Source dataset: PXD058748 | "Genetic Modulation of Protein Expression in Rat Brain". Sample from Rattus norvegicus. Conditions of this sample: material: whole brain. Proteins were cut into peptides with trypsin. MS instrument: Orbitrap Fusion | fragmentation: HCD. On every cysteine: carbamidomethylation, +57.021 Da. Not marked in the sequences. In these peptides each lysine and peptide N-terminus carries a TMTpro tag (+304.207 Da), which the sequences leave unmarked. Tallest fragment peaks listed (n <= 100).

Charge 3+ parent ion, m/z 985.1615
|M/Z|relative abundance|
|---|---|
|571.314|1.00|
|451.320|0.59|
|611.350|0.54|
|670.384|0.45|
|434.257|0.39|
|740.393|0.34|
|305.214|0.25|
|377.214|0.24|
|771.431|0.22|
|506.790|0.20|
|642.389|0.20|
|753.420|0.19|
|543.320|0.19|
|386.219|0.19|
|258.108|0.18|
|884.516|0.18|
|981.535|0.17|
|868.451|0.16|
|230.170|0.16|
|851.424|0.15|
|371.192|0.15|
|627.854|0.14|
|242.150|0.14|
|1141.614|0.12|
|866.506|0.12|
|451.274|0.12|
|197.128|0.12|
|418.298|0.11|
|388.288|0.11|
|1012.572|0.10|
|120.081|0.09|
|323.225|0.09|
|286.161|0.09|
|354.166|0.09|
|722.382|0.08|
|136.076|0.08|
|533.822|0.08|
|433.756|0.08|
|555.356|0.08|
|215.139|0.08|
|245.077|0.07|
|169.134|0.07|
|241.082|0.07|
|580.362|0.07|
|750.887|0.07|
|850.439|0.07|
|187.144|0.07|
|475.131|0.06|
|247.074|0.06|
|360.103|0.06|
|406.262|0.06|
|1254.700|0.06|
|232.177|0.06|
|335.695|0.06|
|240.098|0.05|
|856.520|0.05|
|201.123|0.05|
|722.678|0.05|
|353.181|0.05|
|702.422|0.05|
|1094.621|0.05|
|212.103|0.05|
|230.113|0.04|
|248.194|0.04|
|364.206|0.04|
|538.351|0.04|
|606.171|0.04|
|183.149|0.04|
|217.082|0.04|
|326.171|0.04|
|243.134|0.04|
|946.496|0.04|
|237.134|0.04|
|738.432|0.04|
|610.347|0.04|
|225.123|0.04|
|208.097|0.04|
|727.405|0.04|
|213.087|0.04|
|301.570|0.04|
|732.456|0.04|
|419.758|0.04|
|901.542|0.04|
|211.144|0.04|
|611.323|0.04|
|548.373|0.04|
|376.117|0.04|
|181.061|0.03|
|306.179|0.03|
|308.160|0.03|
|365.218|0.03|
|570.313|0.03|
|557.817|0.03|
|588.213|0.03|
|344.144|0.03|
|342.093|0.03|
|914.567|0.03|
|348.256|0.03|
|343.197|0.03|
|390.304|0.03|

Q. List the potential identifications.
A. EHVTLQELMDEDDILQECK
Reliability: 99%

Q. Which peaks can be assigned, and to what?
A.
ion	m/z
internal TL-CO	187.144
internal TL-H2O	197.128
internal VT	201.123
internal TL	215.139
internal DE-CO	217.082
internal EL-H2O	225.123
internal QE-CO	230.113
internal HV	237.134
internal QE-H2O	240.098
internal LQ	242.150
internal EL	243.134
internal DE	245.077
internal MD	247.074
internal QE	258.108
b2²⁺	286.161
cleaved tag	305.214
y2²⁺	306.179
b3²⁺	335.695
internal DED-H2O	342.093
internal TLQ	343.197
internal DDI	344.144
internal LQE-H2O	353.181
internal DED	360.103
internal LQE	371.192
internal MDE	376.117
b4-H2O²⁺	377.214
b4²⁺	386.219
a1	406.262
b5-H2O²⁺	433.756
b1	434.257
y1	451.320
internal DEDD	475.131
b6²⁺	506.790
a2	543.320
b2	571.314
y2	611.350
b8²⁺	627.854
a3	642.389
b3	670.384
y3-H2O	722.382
y3	740.393
b10²⁺	750.887
b4-H2O	753.420
b4	771.431
y4-H2O	850.439
y4-NH3	851.424
a5	856.520
b5-H2O	866.506
y4	868.451
b5	884.516
y5	981.535
b6	1012.572
y6	1094.621
b7	1141.614
b8	1254.700

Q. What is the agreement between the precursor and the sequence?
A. m/z calculated: 985.1641. Resulting error: -2.7 ppm.